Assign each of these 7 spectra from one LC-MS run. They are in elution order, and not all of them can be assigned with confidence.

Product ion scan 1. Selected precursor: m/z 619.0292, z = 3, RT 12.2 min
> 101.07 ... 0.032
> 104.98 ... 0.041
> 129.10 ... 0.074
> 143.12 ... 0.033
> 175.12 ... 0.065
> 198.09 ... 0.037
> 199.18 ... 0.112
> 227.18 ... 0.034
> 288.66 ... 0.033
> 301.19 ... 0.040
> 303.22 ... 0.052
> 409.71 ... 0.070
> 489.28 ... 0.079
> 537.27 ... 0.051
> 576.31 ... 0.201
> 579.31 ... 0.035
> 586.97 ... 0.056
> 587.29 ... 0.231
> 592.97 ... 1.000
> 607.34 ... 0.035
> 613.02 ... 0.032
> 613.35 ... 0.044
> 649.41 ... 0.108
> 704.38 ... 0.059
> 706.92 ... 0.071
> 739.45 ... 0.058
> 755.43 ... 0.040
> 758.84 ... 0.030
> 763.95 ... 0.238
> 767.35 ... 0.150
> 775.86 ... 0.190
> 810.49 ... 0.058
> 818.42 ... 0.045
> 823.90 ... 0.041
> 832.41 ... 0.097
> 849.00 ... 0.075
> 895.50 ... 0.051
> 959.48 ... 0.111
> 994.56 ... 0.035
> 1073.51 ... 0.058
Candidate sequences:
1) GTGINDGALAKKREVLGR (strong)
Modifications: none | Theoretical neutral mass: 1854.0435 Da | Protein's organism: Acididesulfobacillus acetoxydans | Stretches of unproven order: G1-T2, G3-I4, G7-G17
Fragment annotation: y1 175.12; y12^2 649.41; y13^2 706.92; y14^2 763.95; y16^2 849.00; y14-NH3^2 755.43; b3-H2O 198.09; prec-H2O^3 613.02; prec-NH3^3 613.35

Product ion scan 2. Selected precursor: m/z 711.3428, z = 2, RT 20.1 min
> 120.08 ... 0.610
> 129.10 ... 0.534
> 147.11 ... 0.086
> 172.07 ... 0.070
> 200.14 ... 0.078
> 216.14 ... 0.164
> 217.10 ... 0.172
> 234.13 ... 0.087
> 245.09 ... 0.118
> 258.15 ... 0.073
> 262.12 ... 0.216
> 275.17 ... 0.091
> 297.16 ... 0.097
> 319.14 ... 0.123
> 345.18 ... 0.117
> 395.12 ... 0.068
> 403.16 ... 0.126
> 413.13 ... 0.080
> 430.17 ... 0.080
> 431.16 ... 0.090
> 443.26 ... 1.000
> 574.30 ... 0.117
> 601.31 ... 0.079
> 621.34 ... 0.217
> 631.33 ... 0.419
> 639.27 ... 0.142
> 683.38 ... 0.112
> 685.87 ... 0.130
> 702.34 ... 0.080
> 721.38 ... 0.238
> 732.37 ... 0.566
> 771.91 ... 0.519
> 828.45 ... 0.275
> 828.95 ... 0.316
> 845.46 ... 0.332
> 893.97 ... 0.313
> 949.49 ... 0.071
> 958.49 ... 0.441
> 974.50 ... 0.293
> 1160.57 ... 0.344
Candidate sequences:
1) FNGEELTGMPAQK (very strong)
Modifications: none | Theoretical neutral mass: 1420.6657 Da | Protein's organism: Acididesulfobacillus acetoxydans | Stretches of unproven order: F1-N2, P10-A11
Fragment annotation: y1 147.11; y2 275.17; y4 443.26; y5 574.30; y6 631.33; y7 732.37; y8 845.46; y9 974.50; y11 1160.57; b2 262.12; b3 319.14; y1-H2O 129.10; y2-NH3 258.15; b2-NH3 245.09; b4-NH3 431.16; a2 234.13; prec-H2O^2 702.34; internal NG 172.07; internal PAQ 297.16; Imm-F 120.08

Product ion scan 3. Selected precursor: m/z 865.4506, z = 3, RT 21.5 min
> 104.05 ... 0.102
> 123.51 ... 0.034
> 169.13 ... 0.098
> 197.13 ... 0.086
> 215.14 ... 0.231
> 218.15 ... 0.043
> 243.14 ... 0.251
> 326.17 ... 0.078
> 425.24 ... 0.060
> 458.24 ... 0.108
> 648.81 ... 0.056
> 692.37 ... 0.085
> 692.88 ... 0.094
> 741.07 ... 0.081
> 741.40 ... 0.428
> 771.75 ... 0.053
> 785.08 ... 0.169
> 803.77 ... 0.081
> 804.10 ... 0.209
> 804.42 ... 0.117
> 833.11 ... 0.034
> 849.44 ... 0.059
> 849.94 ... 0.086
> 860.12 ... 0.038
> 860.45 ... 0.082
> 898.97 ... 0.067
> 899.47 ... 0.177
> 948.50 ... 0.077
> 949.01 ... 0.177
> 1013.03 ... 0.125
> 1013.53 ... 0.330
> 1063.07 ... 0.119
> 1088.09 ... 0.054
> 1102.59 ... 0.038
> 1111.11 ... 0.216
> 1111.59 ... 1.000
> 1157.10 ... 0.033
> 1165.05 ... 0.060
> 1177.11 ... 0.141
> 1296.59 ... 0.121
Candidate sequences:
1) EIMPVEVVQADGTRAPVKTDEGPR (strong)
Modifications: none | Theoretical neutral mass: 2593.3170 Da | Protein's organism: Acididesulfobacillus acetoxydans | Stretches of unproven order: E1-I2, P4-V5, Q9-D11, G12-D20, E21-R24
Fragment annotation: y4 458.24; y13^2 692.37; y16^2 849.44; y17^2 898.97; y18^2 948.50; y19^2 1013.03; y21^3 741.07; b2 243.14; y21-NH3^2 1102.59; a2 215.14; internal PVE 326.17; internal PVEV 425.24; Imm-M 104.05; y13^2+i 692.88; y16^2+i 849.94

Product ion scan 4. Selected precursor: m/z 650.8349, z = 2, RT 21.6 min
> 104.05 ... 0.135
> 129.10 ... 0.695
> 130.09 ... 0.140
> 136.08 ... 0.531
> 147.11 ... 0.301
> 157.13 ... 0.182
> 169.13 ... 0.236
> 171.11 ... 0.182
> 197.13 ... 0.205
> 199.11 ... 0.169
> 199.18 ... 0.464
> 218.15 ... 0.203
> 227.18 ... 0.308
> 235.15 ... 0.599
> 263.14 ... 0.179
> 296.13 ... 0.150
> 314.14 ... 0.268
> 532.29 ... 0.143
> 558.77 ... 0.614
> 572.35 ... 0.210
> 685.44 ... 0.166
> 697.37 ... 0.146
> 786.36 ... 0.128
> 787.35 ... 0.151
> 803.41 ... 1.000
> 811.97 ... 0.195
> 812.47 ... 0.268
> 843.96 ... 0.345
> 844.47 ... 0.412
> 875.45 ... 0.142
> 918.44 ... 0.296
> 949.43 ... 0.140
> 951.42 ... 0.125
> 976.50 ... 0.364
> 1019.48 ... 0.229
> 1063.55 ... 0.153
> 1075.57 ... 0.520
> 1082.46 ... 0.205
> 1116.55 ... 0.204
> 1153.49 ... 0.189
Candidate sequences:
1) AIPTDPGMTLER (strong)
Modifications: none | Theoretical neutral mass: 1299.6493 Da | Protein's organism: Acididesulfobacillus acetoxydans | Stretches of unproven order: A1-I2, P6-R12
Fragment annotation: y7 803.41; y8 918.44; y9 1019.48; y10 1116.55; y10^2 558.77; a2 157.13; internal PTD-H2O 296.13; internal PTD 314.14; Imm-M 104.05

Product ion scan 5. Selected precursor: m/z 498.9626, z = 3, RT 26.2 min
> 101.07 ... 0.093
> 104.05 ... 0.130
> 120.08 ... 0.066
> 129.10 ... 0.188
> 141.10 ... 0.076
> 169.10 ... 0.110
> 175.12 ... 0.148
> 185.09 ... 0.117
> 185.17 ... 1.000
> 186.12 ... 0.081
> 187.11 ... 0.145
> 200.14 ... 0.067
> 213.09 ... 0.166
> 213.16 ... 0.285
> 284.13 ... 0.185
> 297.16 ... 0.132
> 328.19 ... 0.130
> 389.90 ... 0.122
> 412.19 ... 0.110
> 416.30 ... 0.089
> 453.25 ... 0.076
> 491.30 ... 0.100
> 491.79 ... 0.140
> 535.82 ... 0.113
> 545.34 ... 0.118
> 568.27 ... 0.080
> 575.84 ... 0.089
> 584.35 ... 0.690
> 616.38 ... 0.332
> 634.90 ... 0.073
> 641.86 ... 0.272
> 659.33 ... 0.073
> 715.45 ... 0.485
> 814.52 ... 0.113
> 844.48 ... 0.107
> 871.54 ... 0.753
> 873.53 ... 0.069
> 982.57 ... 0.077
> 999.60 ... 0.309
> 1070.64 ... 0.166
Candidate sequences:
1) LVDPAQGVVAELKR (very strong)
Modifications: none | Theoretical neutral mass: 1493.8566 Da | Protein's organism: Acididesulfobacillus acetoxydans | Stretches of unproven order: L1-V2, L12-K13
Fragment annotation: y1 175.12; y3 416.30; y4 545.34; y5 616.38; y6 715.45; y7 814.52; y8 871.54; y9 999.60; y10 1070.64; y10^2 535.82; y11^2 584.35; y11^3 389.90; y12^2 641.86; b2 213.16; b3 328.19; y3-NH3^2 200.14; y9-NH3 982.57; y9-H2O^2 491.30; y9-NH3^2 491.79; y11-NH3^2 575.84; a2 185.17; internal PA-CO 141.10; internal PA 169.10; internal DP-CO 185.09; internal DP 213.09; internal DPA 284.13; internal PAQ 297.16; internal DPAQ 412.19; internal PAQGV 453.25; Imm-Q 101.07

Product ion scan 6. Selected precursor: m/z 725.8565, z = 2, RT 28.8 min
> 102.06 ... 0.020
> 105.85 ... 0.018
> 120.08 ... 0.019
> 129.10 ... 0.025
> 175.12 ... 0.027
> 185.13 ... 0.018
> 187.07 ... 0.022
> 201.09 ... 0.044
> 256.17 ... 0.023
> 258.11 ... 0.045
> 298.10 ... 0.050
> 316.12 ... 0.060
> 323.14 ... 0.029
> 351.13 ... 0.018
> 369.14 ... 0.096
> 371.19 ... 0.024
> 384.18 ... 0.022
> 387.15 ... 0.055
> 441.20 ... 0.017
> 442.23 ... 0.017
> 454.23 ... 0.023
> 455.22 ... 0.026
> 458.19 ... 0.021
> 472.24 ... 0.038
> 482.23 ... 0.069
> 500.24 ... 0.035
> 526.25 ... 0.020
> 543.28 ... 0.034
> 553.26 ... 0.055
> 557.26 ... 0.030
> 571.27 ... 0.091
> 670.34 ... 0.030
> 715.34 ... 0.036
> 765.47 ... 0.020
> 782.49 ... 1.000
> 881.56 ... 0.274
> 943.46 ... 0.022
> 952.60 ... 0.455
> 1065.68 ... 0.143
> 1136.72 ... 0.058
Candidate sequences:
1) GFGFVEVPDGEAAR (weak)
Fragment annotation: y1 175.12; y7 715.34; y9 943.46; Imm-E 102.06; Imm-F 120.08
Probable second peptide in the scan: EGEALAVPVIQAVR/2 at m/z 726.42, with b2 187.07; b3 316.12; b4 387.15; b5 500.24; b6 571.27; b7 670.34; y7 782.49; y8 881.56; y9 952.60; y10 1065.68; y11 1136.72

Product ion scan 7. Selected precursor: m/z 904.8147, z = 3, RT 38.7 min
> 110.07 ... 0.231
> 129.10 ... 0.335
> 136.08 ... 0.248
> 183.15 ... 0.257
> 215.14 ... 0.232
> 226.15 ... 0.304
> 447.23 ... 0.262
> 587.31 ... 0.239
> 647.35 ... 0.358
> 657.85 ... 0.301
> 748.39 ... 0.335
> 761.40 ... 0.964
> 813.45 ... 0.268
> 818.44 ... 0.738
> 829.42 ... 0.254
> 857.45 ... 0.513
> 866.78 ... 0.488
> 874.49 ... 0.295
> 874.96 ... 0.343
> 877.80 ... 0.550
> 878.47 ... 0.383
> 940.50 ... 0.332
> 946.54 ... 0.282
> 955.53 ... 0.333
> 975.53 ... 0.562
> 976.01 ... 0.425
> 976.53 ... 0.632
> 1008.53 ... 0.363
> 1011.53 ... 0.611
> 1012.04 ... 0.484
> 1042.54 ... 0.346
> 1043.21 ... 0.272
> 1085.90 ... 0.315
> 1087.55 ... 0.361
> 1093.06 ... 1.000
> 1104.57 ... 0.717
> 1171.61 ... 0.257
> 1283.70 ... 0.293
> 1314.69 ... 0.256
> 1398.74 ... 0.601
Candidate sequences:
1) KLGANIGINSSLDDPIETLNSLTNGR (strong)
Modifications: none | Theoretical neutral mass: 2711.4090 Da | Protein's organism: Acididesulfobacillus acetoxydans | Stretches of unproven order: K1-S11, L12-D13, S21-L22, T23-R26
Fragment annotation: y4 447.23; y6 647.35; y7 761.40; y8 874.49; y9 975.53; y10 1104.57; y12 1314.69; y12^2 657.85; y15^2 829.42; b13 1283.70; b14 1398.74; b15^2 748.39; b19^2 976.53; y8-NH3 857.45; y10-NH3 1087.55; internal TL 215.14

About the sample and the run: The sample was sourced from Acididesulfobacillus acetoxydans. Conditions of this sample: strain: DSM 29876; material: cells; medium: anoxic basal medium with glycerol and yeast extract; time: mid-exponential phase; treatment: sulfate as electron acceptor (20 mM sulfate). The peptides come from proteins digested with trypsin. MS2 spectra: HCD, acquired on Orbitrap Exploris 480.